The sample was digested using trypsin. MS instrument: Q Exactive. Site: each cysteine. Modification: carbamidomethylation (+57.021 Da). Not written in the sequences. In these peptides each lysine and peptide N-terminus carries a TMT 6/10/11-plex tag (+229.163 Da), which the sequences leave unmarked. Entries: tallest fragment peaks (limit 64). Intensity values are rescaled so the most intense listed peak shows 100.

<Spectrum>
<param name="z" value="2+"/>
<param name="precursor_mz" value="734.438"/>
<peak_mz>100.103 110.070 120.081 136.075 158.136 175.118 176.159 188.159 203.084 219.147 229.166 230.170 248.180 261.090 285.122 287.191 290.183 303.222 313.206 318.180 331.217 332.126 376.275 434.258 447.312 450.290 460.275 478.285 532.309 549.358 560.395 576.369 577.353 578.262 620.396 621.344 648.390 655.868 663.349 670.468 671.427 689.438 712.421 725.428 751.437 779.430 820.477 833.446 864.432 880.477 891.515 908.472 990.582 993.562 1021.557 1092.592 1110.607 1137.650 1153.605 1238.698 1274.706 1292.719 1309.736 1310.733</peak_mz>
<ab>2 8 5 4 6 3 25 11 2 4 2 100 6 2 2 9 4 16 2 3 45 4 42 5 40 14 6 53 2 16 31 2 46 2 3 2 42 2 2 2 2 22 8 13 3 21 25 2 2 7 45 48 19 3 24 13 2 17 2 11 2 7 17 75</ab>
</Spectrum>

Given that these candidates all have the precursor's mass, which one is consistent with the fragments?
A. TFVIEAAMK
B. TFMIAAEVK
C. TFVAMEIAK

The answer is C. Matched b and y ions: 8 for A, 6 for B and 16 for C.

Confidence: confident
Marked peaks: [(120.08, "immonium F"), (203.08, "AM internal"), (230.17, "cleaved tag"), (261.09, "ME internal"), (303.22, "a1"), (318.18, "FVA internal"), (331.22, "b1"), (332.13, "AME internal"), (376.28, "y1"), (447.31, "y2"), (450.29, "a2"), (460.28, "b2-H2O"), (478.29, "b2"), (549.36, "a3"), (560.40, "y3"), (577.35, "b3"), (620.40, "a4"), (648.39, "b4"), (671.43, "y4-H2O"), (689.44, "y4"), (725.43, "p-H2O++"), (751.44, "a5"), (779.43, "b5"), (820.48, "y5"), (880.48, "a6"), (891.52, "y6"), (908.47, "b6"), (990.58, "y7"), (993.56, "a7"), (1021.56, "b7"), (1092.59, "b8"), (1137.65, "y8")]